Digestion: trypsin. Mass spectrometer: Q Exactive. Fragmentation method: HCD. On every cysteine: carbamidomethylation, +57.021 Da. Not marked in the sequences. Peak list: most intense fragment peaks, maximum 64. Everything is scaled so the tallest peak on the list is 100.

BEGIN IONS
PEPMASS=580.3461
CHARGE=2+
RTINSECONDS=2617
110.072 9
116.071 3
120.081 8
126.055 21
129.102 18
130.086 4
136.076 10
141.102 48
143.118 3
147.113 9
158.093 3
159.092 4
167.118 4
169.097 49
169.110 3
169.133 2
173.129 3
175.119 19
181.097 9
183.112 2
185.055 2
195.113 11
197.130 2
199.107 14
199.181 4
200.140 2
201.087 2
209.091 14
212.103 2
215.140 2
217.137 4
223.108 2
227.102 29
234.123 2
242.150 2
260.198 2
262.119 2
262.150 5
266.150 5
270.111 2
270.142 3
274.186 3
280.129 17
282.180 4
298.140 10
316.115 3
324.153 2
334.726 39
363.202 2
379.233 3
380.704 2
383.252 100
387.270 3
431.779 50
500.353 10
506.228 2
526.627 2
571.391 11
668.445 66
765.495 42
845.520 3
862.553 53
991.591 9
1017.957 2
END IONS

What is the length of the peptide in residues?
Length: 11 residues.

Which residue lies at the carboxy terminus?
The residue is arginine (R).

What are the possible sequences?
{"APEPPPALIVR": "99%"}

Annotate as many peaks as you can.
{"141.102": "a2+", "158.093": "y1-NH3+", "167.118": "internal PP-CO", "169.097": "b2+", "175.119": "y1+", "195.113": "internal PP", "199.107": "internal PE-CO", "209.091": "internal PE-H2O", "227.102": "internal PE", "266.150": "internal PPA", "270.142": "a3+", "274.186": "y2+", "280.129": "b3-H2O+", "282.180": "internal PAL", "298.140": "b3+", "324.153": "internal PEP", "334.726": "y6++", "363.202": "internal PPPA", "379.233": "internal PPAL", "383.252": "y7++", "387.270": "y3+", "431.779": "y8++", "500.353": "y4+", "571.391": "y5+", "668.445": "y6+", "765.495": "y7+", "845.520": "y8-NH3+", "862.553": "y8+", "991.591": "y9+"}

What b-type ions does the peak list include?
b2 and b3.

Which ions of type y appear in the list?
y1, y2, y3, y4, y5, y6, y7, y8 and y9.